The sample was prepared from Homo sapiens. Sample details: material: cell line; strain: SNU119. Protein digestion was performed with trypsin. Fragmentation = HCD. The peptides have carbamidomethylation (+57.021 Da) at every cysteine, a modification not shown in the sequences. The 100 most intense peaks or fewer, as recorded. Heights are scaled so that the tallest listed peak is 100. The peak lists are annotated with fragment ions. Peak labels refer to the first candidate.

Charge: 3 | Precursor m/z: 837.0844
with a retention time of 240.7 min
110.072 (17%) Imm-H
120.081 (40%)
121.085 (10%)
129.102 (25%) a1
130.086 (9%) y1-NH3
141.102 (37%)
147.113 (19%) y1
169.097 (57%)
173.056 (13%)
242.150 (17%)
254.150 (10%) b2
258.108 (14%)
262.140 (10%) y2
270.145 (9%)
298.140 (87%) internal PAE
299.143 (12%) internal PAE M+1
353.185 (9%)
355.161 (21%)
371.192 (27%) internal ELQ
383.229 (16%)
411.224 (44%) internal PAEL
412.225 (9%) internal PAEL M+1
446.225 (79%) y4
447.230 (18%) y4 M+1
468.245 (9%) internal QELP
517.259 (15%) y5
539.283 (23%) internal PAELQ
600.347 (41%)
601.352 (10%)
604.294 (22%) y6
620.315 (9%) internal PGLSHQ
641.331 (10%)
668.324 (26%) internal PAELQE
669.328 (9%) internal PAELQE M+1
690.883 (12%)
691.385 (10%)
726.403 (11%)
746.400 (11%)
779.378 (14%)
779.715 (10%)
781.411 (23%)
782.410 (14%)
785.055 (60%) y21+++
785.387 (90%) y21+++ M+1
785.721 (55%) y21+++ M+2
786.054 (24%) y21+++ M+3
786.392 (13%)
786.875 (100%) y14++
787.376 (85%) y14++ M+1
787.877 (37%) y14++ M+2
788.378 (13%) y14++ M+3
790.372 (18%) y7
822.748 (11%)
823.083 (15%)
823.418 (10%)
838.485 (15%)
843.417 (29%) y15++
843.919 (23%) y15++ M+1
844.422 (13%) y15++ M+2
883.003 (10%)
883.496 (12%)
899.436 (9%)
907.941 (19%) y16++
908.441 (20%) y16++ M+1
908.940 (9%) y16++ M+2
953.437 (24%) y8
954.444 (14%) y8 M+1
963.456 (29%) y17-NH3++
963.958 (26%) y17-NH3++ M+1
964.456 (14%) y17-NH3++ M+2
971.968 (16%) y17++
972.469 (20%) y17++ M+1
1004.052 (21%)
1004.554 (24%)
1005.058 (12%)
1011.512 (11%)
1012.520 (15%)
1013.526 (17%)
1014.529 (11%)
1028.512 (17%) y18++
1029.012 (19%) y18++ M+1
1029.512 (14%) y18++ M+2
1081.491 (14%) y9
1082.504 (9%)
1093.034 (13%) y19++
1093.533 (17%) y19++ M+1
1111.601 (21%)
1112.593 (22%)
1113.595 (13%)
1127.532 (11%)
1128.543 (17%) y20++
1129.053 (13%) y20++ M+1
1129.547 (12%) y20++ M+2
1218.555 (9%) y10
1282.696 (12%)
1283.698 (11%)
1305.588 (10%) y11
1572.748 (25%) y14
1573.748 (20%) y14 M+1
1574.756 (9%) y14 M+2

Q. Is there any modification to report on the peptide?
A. Modified: yes (carbamylation on the N-terminus).

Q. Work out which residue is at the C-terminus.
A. Lysine [K].

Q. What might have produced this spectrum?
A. [+43.0058]-LPAELQELPGLSHQYWSAPSDK (prob. 99%)